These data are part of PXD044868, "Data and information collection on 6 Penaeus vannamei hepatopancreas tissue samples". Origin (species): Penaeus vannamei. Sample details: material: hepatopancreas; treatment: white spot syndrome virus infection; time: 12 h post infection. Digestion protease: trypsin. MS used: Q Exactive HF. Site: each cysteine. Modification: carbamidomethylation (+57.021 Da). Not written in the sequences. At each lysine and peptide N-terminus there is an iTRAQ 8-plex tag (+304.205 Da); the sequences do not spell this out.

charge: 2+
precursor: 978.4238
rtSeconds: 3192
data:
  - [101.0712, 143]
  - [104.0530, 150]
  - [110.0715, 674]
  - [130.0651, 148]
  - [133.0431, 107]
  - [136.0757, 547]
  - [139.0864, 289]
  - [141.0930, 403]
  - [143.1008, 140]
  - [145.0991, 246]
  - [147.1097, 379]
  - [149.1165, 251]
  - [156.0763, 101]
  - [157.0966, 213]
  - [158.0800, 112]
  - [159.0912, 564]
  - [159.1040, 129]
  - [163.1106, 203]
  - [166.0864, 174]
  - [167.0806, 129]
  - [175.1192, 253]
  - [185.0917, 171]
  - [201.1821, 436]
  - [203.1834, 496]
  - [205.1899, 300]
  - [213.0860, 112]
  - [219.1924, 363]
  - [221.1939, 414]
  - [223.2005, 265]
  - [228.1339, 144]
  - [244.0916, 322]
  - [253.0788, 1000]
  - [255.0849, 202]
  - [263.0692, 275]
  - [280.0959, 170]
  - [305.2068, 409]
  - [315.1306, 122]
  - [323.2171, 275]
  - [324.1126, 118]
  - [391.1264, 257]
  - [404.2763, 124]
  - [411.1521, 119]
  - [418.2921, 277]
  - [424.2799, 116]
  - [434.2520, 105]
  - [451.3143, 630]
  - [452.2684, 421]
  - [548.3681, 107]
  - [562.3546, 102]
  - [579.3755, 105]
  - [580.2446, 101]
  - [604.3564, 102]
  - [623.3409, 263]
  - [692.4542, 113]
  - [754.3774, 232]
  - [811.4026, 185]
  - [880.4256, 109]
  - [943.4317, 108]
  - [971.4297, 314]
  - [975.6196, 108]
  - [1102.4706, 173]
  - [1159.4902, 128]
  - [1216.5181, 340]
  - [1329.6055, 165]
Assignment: FGNMGCMGGLM(+15.99)DQAF, 90%
Chemical formula: C75[13C]7H126N21[15N]O25S4
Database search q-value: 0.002
Specificity: one end was not made by the enzyme
Order taken from the database: F1-N3, M11-A14
Assignments:
  101.0712 imm Q
  104.0530 imm M
  133.0431 imm C(cam)
  166.0864 y1
  424.2799 a1
  623.3409 b3
  754.3774 b4
  811.4026 b5
  943.4317 a6
  971.4297 b6
  1102.4706 b7
  1159.4902 b8
  1216.5181 b9
  1329.6055 b10